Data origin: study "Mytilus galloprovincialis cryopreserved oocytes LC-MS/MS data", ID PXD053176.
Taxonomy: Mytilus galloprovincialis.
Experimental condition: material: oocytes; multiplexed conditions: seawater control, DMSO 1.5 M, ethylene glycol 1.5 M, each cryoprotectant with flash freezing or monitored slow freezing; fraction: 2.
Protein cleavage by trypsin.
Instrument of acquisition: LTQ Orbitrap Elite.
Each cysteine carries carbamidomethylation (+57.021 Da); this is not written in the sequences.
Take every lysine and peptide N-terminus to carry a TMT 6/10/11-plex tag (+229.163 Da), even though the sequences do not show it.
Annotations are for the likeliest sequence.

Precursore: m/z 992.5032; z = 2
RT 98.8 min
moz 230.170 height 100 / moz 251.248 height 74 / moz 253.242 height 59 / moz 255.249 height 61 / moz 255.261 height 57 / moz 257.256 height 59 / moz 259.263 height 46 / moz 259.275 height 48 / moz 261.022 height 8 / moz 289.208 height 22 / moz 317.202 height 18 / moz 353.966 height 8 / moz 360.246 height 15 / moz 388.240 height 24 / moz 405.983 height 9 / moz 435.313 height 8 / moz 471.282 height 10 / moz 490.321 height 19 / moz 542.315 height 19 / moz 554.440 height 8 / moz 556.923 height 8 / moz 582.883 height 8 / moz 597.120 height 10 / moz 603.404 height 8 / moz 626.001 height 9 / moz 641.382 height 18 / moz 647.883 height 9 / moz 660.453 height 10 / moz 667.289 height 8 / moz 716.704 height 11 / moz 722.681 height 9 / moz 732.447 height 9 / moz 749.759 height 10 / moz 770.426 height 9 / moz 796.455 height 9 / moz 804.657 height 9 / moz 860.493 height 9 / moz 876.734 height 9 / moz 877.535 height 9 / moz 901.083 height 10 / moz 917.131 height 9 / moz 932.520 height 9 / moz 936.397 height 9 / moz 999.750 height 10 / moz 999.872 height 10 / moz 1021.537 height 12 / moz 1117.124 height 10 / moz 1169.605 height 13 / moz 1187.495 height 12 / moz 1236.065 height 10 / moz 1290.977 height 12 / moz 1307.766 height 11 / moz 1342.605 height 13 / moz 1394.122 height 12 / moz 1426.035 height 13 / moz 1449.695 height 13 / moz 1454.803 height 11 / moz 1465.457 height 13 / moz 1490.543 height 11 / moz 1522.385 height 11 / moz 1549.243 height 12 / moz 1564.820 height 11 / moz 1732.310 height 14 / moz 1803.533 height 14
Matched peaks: {"whole tag": 230.170, "a1": 289.208, "b1": 317.202, "a2": 360.246, "b2": 388.240, "y2": 490.321, "b4-CH4SO": 542.315, "y3": 603.404, "b5-CH4SO": 641.382, "y4": 732.447, "b6-CH4SO": 770.426, "y7": 1021.537}
First choice: SAM[Oxidation]AVEESSDEINK
Chance of being right: 0.90
Other candidates: none found
Mods: oxidation on M3
Chemical formula: C76[13C]8H140N18[15N]2O32S
Precursor error: +2.3 ppm
Share of listed intensity explained: 24%
Bond coverage: 6 of 13
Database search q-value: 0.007
Protein match: VWFD domain-containing protein (MGAL_10B092382A, A0A8B6HNF8)
Taxon: Mytilus galloprovincialis
Measured neutral mass: 1982.992 Da
Stretches of unproven order: M3-E7, S8-D10, N13-K14